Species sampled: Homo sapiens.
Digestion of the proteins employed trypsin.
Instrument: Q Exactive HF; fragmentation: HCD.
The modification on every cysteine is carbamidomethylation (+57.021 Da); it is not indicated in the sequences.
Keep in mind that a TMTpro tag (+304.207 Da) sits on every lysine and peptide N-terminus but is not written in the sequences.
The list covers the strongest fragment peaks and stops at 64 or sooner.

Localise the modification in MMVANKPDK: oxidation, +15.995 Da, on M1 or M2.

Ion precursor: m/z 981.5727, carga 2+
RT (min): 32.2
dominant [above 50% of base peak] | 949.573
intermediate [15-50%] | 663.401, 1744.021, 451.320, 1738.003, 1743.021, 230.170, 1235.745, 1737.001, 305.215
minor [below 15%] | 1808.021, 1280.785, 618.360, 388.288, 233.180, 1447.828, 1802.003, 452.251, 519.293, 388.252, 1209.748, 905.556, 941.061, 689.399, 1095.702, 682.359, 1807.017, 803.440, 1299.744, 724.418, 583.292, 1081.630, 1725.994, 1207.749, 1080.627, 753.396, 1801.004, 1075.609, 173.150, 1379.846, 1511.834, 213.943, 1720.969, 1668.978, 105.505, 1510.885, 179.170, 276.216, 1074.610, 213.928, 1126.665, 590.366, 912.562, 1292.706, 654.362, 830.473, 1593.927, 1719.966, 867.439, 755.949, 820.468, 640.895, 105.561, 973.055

So it is M1: M[Oxidation]MVANKPDK. It is M1, and not M2, that fits b1 at 452.251, y8²⁺ at 755.949 and y8 at 1510.885.

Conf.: 99%
Ion assignments:
  451.32 y1
  663.40 y3
  1095.70 y4
  1209.75 y5
  1280.79 y6
  640.90 y6²⁺
  1379.85 y7
  1510.89 y8
  755.95 y8²⁺
  452.25 b1
  583.29 b2
  682.36 b3
  753.40 b4
  867.44 b5
  1299.74 b6
  1511.83 b8
  519.29 b2-CH4SO
  618.36 b3-CH4SO
  689.40 b4-CH4SO
  803.44 b5-CH4SO
  1235.75 b6-CH4SO
  1447.83 b8-CH4SO
  654.36 a3
  949.57 p-CH4SO²⁺
  973.06 p-NH3²⁺
  305.22 intact tag